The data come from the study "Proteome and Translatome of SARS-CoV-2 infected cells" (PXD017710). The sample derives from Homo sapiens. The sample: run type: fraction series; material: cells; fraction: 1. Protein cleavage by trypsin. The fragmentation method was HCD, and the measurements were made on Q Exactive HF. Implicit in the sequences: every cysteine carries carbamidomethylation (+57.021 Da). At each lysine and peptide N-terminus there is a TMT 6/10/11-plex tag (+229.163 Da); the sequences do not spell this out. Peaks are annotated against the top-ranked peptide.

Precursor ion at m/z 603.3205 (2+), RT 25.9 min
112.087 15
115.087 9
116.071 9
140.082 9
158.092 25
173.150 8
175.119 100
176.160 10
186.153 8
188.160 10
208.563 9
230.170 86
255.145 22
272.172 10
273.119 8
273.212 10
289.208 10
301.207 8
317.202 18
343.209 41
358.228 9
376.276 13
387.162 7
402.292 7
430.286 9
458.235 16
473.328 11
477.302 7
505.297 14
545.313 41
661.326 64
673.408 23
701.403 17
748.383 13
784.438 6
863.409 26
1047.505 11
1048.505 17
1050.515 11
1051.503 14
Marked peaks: 112.087 imm R-17; 158.092 y1-17; 175.119 y1; 230.170 tag ion; 273.119 y2-17; 289.208 a1; 317.202 b1; 387.162 y3-17; 402.292 a2; 430.286 b2; 545.313 b3; 661.326 y6; 673.408 a5; 701.403 b5; 784.438 b6-18
Proposed sequence: SLDGVTNDR
ID confidence: 99%
Not ruled out: n/a
Modified residues: only the fixed ones | Molecular formula: C46[13C]4H85N14[15N]O19 | Precursor error: +1.1 ppm | Explained intensity: 57% | Cleavages seen: 5 of 8 | Taxon: Homo sapiens | Measured neutral mass: 1204.626 Da | Residues the ladder does not order: G4-V5, T6-D8